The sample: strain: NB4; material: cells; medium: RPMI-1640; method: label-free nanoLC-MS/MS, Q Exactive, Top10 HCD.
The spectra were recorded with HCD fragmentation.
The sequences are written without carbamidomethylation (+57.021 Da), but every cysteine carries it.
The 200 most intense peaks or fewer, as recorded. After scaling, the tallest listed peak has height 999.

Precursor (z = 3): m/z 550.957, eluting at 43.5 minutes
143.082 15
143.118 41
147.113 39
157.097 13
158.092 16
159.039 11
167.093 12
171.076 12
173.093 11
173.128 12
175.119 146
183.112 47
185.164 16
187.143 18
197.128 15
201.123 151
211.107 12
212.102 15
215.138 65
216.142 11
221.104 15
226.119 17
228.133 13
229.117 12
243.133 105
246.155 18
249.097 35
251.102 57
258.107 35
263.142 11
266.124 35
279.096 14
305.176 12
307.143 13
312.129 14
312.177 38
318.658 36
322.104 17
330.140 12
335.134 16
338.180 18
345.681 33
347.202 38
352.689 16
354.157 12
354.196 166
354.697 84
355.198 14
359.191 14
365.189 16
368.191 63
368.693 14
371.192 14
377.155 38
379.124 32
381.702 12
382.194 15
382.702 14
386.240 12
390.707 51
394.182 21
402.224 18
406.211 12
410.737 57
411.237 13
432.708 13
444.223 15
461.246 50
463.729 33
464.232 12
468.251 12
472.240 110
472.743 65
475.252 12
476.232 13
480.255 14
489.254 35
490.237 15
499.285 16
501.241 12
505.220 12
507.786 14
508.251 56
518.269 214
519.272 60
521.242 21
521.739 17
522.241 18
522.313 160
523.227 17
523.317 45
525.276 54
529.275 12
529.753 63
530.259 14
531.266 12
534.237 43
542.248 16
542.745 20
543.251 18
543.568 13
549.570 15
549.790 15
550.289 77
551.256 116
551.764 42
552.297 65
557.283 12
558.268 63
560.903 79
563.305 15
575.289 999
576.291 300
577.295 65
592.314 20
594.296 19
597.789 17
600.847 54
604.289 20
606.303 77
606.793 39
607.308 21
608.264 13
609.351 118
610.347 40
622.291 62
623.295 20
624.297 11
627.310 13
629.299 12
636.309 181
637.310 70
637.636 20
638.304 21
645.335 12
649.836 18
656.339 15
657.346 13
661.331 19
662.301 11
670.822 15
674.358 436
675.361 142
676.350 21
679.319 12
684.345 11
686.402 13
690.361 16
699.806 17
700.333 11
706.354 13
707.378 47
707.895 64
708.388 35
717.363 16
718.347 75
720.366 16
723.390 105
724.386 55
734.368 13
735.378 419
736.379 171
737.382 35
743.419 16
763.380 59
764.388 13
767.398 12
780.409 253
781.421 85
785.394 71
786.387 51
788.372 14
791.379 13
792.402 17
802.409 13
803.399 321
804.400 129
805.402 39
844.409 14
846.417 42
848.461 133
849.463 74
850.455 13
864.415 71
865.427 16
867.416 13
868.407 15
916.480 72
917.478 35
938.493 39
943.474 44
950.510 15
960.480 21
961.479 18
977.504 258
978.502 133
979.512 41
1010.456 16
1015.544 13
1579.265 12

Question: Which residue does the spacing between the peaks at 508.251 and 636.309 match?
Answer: Observed 128.058, residue mass 128.059, matched to glutamine (Q).

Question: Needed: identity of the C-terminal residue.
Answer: Arginine, symbol R.

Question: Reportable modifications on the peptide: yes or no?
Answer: Nope.

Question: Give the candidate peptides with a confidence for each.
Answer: LEQHQVLEVGGNTAR
Reliability: 0.99
Lower-ranked matches: nothing close

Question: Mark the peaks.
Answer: 175.119 y1; 246.155 y2; 347.202 y3; 461.246 y4; 518.269 y5; 575.289 y6; 674.358 y7; 803.399 y8; 916.480 y9; 1015.544 y10; 243.133 b2; 371.192 b3; 508.251 b4; 636.309 b5; 318.658 b5^2+; 735.378 b6; 368.191 b6^2+; 848.461 b7; 977.504 b8; 489.254 b8^2+; 158.092 y1-17; 444.223 y4-17; 501.241 y5-17; 557.283 y6-18; 558.268 y6-17; 656.339 y7-18; 785.394 y8-18; 563.305 y11-18^2+; 490.237 b4-18; 717.363 b6-18; 718.347 b6-17; 359.191 b6-18^2+; 960.480 b8-17; 480.255 b8-18^2+; 215.138 a2; 707.378 a6; 157.097 VG internal; 173.093 TA internal; 201.123 EV-28 internal; 211.107 EV-18 internal; 228.133 QV internal; 229.117 EV internal; 258.107 EQ internal; 266.124 QH internal; 330.140 GGNT internal; 394.182 QHQ internal; 523.227 EQHQ internal; 216.142 a2 M+1; 368.693 b6^2+ M+1; 519.272 y5 M+1; 576.291 y6 M+1; 577.295 y6 M+2; 637.310 b5 M+1; 657.346 y7-18 M+1; 675.361 y7 M+1; 708.388 a6 M+1; 736.379 b6 M+1; 737.382 b6 M+2; 804.400 y8 M+1; 805.402 y8 M+2; 849.463 b7 M+1; 917.478 y9 M+1; 961.479 b8-17 M+1; 978.502 b8 M+1; 979.512 b8 M+2

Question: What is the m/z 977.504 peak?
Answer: The ion b8 accounts for m/z 977.504: the first 8 residues (LEQHQVLE), charge 1+.

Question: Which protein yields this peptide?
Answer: General transcription factor 3C polypeptide 1 (GTF3C1, Q12789), residues 1788 to 1802.